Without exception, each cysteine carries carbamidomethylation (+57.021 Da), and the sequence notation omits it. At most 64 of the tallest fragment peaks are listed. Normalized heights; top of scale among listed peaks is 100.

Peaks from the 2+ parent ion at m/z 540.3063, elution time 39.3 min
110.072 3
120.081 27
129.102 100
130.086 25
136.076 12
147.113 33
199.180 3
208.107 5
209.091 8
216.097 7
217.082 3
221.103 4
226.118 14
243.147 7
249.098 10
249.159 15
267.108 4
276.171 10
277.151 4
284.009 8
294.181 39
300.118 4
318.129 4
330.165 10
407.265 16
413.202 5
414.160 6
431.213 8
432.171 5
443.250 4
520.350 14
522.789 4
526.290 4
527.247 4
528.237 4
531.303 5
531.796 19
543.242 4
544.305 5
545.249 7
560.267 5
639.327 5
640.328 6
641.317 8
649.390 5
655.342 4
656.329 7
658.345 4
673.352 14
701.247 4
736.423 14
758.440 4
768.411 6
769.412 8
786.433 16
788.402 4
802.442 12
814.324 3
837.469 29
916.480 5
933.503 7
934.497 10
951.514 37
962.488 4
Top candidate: KNTSELLFK (99%)
Calculated monoisotopic mass: 1078.6023 Da
Precursor mass error: -3.9 ppm
Share of listed intensity explained: 74%
Protein match: Oxidoreductase NAD-binding domain-containing protein 1 (OXNAD1, Q96HP4)
Residues: 217-225
Neutral mass: 1078.598 Da
Peaks accounted for: {"120.081": "immonium F", "129.102": "y1-H2O", "130.086": "y1-NH3", "147.113": "y1", "216.097": "int. NT", "217.082": "int. SE", "226.118": "b2-NH3", "243.147": "b2", "276.171": "y2-H2O", "277.151": "y2-NH3", "294.181": "y2", "300.118": "int. TSE-H2O", "318.129": "int. TSE", "330.165": "int. SEL", "407.265": "y3", "431.213": "int. TSEL", "432.171": "int. NTSE", "443.250": "int. SELL", "520.350": "y4", "531.303": "parent-H2O(2+)", "531.796": "parent-NH3(2+)", "543.242": "b5-NH3", "560.267": "b5", "649.390": "y5", "655.342": "b6-H2O", "656.329": "b6-NH3", "673.352": "b6", "736.423": "y6", "758.440": "a7", "769.412": "b7-NH3", "786.433": "b7", "837.469": "y7", "916.480": "b8-NH3", "933.503": "b8", "951.514": "y8"}

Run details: Origin (species): Homo sapiens. Fragmentation | HCD.